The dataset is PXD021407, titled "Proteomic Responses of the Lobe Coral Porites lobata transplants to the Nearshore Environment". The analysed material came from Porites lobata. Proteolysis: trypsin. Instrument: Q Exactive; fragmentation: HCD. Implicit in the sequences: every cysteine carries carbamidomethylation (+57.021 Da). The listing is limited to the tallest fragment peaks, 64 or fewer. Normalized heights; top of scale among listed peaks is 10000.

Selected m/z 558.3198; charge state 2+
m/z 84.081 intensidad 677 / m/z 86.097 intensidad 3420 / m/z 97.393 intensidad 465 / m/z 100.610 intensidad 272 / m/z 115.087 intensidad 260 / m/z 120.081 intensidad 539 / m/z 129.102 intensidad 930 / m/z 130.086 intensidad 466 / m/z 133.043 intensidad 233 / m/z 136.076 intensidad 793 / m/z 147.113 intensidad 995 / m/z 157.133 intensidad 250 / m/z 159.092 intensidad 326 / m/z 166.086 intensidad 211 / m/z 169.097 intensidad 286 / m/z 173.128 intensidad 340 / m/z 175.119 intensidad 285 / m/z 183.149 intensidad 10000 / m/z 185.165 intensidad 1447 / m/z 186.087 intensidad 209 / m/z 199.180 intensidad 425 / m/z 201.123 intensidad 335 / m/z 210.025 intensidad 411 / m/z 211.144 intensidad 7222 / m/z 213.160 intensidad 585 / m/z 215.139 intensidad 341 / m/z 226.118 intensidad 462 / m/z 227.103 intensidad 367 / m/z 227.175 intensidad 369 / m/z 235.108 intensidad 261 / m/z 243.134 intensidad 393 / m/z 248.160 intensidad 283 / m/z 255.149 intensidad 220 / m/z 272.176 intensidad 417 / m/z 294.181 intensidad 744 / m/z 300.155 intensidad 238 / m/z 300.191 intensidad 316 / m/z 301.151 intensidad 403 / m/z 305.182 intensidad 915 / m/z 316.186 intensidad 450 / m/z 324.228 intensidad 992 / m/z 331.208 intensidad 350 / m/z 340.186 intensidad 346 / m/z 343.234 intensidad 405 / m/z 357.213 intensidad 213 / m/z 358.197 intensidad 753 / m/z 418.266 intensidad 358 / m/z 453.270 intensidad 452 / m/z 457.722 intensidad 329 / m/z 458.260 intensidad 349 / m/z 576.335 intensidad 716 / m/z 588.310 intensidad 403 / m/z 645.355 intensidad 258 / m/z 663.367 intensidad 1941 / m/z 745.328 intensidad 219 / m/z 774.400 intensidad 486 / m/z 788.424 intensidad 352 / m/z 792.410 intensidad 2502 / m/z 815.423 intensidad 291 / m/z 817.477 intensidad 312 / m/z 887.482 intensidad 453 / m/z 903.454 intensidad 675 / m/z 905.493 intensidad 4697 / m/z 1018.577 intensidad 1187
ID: PLLESGTLGTK - 99%
Explained intensity: 72% | Backbone bonds with an ion: 9 of 10 | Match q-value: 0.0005 | Protein: E1 ubiquitin-activating enzyme (PLOB_00023557, A0ABN8NMJ7) | Position in protein: 292-302 | Residues the ladder does not order: G6-T7
Explained peaks:
m/z 84.081 intensidad 677 "imm K-NH3" / m/z 86.097 intensidad 3420 "imm L/I" / m/z 97.393 intensidad 465 "?" / m/z 100.610 intensidad 272 "?" / m/z 115.087 intensidad 260 "?" / m/z 120.081 intensidad 539 "?" / m/z 129.102 intensidad 930 "y1-H2O" / m/z 130.086 intensidad 466 "y1-NH3" / m/z 133.043 intensidad 233 "?" / m/z 136.076 intensidad 793 "?" / m/z 147.113 intensidad 995 "y1" / m/z 157.133 intensidad 250 "?" / m/z 159.092 intensidad 326 "?" / m/z 166.086 intensidad 211 "?" / m/z 169.097 intensidad 286 "?" / m/z 173.128 intensidad 340 "?" / m/z 175.119 intensidad 285 "?" / m/z 183.149 intensidad 10000 "a2" / m/z 185.165 intensidad 1447 "?" / m/z 186.087 intensidad 209 "?" / m/z 199.180 intensidad 425 "internal LL-CO" / m/z 201.123 intensidad 335 "?" / m/z 210.025 intensidad 411 "?" / m/z 211.144 intensidad 7222 "b2" / m/z 213.160 intensidad 585 "?" / m/z 215.139 intensidad 341 "internal TL" / m/z 226.118 intensidad 462 "?" / m/z 227.103 intensidad 367 "?" / m/z 227.175 intensidad 369 "internal LL" / m/z 235.108 intensidad 261 "?" / m/z 243.134 intensidad 393 "internal LE" / m/z 248.160 intensidad 283 "y2" / m/z 255.149 intensidad 220 "?" / m/z 272.176 intensidad 417 "?" / m/z 294.181 intensidad 744 "?" / m/z 300.155 intensidad 238 "?" / m/z 300.191 intensidad 316 "?" / m/z 301.151 intensidad 403 "?" / m/z 305.182 intensidad 915 "y3" / m/z 316.186 intensidad 450 "?" / m/z 324.228 intensidad 992 "b3" / m/z 331.208 intensidad 350 "?" / m/z 340.186 intensidad 346 "?" / m/z 343.234 intensidad 405 "?" / m/z 357.213 intensidad 213 "?" / m/z 358.197 intensidad 753 "?" / m/z 418.266 intensidad 358 "y4" / m/z 453.270 intensidad 452 "b4" / m/z 457.722 intensidad 329 "?" / m/z 458.260 intensidad 349 "?" / m/z 576.335 intensidad 716 "y6" / m/z 588.310 intensidad 403 "?" / m/z 645.355 intensidad 258 "y7-H2O" / m/z 663.367 intensidad 1941 "y7" / m/z 745.328 intensidad 219 "?" / m/z 774.400 intensidad 486 "y8-H2O" / m/z 788.424 intensidad 352 "?" / m/z 792.410 intensidad 2502 "y8" / m/z 815.423 intensidad 291 "?" / m/z 817.477 intensidad 312 "?" / m/z 887.482 intensidad 453 "y9-H2O" / m/z 903.454 intensidad 675 "?" / m/z 905.493 intensidad 4697 "y9" / m/z 1018.577 intensidad 1187 "y10"